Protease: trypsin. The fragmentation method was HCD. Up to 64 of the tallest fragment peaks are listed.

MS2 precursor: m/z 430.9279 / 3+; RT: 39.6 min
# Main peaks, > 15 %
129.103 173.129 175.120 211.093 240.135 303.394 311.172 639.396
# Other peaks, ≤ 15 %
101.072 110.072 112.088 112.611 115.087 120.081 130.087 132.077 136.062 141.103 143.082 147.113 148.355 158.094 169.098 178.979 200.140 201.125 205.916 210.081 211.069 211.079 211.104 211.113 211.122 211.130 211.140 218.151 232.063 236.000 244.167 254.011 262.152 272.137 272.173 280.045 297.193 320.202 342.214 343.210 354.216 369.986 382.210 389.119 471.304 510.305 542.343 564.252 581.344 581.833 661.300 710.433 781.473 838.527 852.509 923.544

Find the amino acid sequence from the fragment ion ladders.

Neutral mass 1289.762 Da (precursor m/z 430.9279, 3+).

With water plus a proton (19.018) as the starting point, the y ladder from the C-terminus reads:
y1 175.120: +156.102 = R
y2 272.173: +97.053 = P
y3 343.210: +71.037 = A
y4 471.304: +128.094 = K
y5 542.343: +71.039 = A
y6 639.396: +97.053 = P
y7 710.433: +71.037 = A
y8 781.473: +71.040 = A
y9 852.509: +71.036 = A
y10 923.544: +71.035 = A
From the final y ion to the whole peptide (MH+): 367.23 = an unassigned stretch

b series from the N-terminal end, starting value H+ (1.007):
b2 143.082: +142.075 = tentatively A + A
b 510.305: +367.223 = an unassigned stretch
b 581.344: +71.039 = A

b 143.082 plus y 923.544 differs from the neutral mass plus two protons by 225.15 = a mass that would fit K + P

Together the steps give [142.075 Da][225.15 Da]AAAAPAKAPR, with each open stretch written as its mass.

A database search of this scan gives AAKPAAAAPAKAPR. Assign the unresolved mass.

142.075 Da is AA, whose residues add up to 142.074.
225.15 Da is KP, whose residues add up to 225.148.
The whole peptide comes to 1289.757 Da, against 1289.762 measured.

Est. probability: 99%
Peak annotations: y1 = 175.12, y2 = 272.17, y3 = 343.21, y4 = 471.30, y5 = 542.34, y6 = 639.40, y6++ = 320.20, y7 = 710.43, y8 = 781.47, y9 = 852.51, y10 = 923.54, b2 = 143.08, b6 = 510.31, b7 = 581.34, y1-NH3 = 158.09, b5-H2O++ = 211.13, a2 = 115.09, int(PAA) = 240.14, int(AKP) = 297.19, int(PAAA) = 311.17, int(PAAAA) = 382.21, immonium R-NH3 = 112.09